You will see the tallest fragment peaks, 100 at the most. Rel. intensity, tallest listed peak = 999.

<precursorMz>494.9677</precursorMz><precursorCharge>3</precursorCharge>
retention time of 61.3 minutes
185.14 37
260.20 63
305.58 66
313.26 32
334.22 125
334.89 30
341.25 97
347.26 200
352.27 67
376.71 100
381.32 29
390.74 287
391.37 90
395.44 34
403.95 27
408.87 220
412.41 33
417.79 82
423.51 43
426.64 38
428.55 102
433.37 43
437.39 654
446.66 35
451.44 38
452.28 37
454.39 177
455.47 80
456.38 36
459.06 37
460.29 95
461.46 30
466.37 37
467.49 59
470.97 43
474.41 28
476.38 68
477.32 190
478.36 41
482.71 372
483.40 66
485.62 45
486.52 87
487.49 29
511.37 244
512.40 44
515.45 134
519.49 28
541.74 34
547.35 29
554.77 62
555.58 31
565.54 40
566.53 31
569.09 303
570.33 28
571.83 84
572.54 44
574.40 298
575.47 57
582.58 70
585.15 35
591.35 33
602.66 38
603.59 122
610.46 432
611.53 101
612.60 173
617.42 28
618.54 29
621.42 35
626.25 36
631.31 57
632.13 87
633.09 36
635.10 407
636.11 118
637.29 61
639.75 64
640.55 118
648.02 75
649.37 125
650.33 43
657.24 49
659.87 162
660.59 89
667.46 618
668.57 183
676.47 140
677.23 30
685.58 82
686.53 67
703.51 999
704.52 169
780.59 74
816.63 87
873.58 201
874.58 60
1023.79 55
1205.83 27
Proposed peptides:
1. IGAVLGVGIENISIK [almost certain]
Elemental formula: C67H119N17O20 | Backbone bonds with an ion: 12 of 14 | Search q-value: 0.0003 | Stretches of unproven order: G2-A3, I14-K15
Matched peaks:
y2+	260.20
y3+	347.26
y4+	460.29
y5+	574.40
y6+	703.51
y7+	816.63
y7++	408.87
y8+	873.58
y8++	437.39
y10++	515.45
y11++	571.83
y12++	621.42
y14++	685.58
b4+	341.25
b5+	454.39
b6+	511.37
b7+	610.46
b8+	667.46
b8++	334.22
b9+	780.59
b9++	390.74
b12++	569.09
y8-H2O++	428.55
y14-H2O++	676.47
b13-H2O++	603.59
b14-H2O++	659.87
b13++ or y12-H2O++	612.60
y4+ iso1	461.46
y5+ iso1	575.47
b7+ iso1	611.53
b8+ iso1	668.57
y6+ iso1	704.52
y8+ iso1	874.58

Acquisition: enzyme=trypsin. Mass spectrometer LTQ Orbitrap Velos, fragmentation CID. Low-resolution MS/MS; allow 0.5 m/z on fragment masses.